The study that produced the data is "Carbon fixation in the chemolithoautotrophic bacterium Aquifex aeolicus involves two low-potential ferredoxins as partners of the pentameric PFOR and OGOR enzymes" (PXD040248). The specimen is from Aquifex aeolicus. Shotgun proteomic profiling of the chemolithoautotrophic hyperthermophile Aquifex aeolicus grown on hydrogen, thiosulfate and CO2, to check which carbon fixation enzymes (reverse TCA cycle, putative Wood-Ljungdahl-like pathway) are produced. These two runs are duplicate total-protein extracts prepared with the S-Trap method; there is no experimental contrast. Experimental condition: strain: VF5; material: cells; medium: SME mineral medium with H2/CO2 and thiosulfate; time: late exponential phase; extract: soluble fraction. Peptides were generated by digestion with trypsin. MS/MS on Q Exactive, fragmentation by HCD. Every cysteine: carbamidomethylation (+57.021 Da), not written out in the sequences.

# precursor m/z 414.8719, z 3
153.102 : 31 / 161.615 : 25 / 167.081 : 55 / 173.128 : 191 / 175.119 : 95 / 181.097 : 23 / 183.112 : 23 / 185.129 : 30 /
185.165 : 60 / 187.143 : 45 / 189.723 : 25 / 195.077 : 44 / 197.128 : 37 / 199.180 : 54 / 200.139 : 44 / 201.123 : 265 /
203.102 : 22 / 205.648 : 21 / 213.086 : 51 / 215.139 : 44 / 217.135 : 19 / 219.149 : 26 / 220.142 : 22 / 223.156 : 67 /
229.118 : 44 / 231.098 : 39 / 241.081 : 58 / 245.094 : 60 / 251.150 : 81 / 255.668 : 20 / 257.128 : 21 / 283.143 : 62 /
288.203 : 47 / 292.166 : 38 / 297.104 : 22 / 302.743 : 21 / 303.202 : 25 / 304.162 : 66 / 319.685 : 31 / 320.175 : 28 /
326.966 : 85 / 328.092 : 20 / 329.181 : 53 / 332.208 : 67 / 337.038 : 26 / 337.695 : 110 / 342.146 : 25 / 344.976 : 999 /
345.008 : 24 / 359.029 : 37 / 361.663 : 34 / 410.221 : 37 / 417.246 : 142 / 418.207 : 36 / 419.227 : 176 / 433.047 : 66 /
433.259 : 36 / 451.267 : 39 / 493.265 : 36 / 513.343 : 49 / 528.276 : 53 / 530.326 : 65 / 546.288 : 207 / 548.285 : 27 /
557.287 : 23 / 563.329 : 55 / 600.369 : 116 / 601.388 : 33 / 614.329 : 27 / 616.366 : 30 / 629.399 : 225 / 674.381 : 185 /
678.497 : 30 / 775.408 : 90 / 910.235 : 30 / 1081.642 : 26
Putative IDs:
#1 EEFYKELER | secure, 99%
Formula: C56H83N13O19
Theoretical neutral mass: 1241.5928 Da
Precursor error: +0.8 ppm
Species: Aquifex aeolicus
Interpreted peaks: 175.12 (y_1), 304.16 (y_2), 417.25 (y_3), 546.29 (y_4), 674.38 (y_5), 337.70 (y_5^2+), 419.23 (y_6^2+), 557.29 (y_8^2+), 528.28 (y_4-18), 329.18 (y_5-17^2+), 410.22 (y_6-18^2+), 241.08 (b_2-18), 231.10 (a_2)